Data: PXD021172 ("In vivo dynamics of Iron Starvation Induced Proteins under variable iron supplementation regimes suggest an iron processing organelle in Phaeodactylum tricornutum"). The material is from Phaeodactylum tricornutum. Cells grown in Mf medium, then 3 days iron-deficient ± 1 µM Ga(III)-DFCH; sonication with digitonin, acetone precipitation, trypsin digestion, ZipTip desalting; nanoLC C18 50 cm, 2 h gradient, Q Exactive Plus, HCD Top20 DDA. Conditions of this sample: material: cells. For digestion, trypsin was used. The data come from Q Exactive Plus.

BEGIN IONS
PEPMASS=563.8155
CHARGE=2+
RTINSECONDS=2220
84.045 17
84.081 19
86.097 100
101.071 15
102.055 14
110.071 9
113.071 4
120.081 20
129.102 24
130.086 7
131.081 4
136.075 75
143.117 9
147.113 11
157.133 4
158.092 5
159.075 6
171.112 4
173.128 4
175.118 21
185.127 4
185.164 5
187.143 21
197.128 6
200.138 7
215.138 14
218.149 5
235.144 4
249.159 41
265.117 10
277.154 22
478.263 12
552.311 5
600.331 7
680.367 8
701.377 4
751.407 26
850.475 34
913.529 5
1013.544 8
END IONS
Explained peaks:
86.097 immonium L/I
136.075 immonium Y
249.159 a2
850.475 y7
751.407 y6
277.154 b2
175.118 y1
187.143 int(TI-CO)
84.045 immonium Q-NH3
101.071 immonium Q
215.138 int(TI)
143.117 int(VA-CO)
1013.544 y8
680.367 y5
197.128 int(TI-H2O)
158.092 y1-NH3
552.311 y4
171.112 int(VA)
ID: IYVAQTIYR, probability 0.99
Chemical formula: C53H83N13O14; Explained intensity: 69%; Source protein: Aldehyde dehydrogenase domain-containing protein (PTTT1_LOCUS1044, A0A8J9SLW9); Neutral mass: 1125.616 Da; Residues the ladder does not order: T6-Y8